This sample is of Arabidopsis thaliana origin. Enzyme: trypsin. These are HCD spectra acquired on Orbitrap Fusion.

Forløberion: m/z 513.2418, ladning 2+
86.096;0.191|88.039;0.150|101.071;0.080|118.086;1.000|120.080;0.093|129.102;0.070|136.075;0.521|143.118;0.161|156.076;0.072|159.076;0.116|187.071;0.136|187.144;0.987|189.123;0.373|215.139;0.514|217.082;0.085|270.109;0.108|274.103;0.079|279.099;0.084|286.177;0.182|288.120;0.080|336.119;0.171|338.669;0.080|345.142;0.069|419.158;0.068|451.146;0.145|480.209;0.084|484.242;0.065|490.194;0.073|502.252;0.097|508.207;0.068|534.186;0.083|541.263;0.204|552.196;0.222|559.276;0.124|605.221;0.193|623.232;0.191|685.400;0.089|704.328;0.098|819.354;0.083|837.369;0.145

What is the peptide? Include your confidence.
TLATDGYDAV
Confidence: almost certain

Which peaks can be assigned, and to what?
m/z 86.096: immonium L/I
m/z 88.039: immonium D
m/z 118.086: y1
m/z 136.075: immonium Y
m/z 159.076: internal-DA-CO
m/z 187.071: internal-DA
m/z 187.144: a2
m/z 189.123: y2
m/z 215.139: b2
m/z 217.082: internal-TD
m/z 270.109: internal-ATD-H2O
m/z 274.103: internal-TDG
m/z 279.099: internal-YD
m/z 286.177: b3
m/z 288.120: internal-ATD
m/z 336.119: internal-DGY
m/z 345.142: internal-ATDG
m/z 451.146: internal-DGYD
m/z 484.242: b5-H2O
m/z 502.252: b5
m/z 541.263: b6-H2O
m/z 559.276: b6
m/z 704.328: b7-H2O
m/z 819.354: b8-H2O
m/z 837.369: b8

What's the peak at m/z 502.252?
m/z 502.252, ion b5, the first 5 residues (TLATD), charge 1+.

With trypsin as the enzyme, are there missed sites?
Count: 0.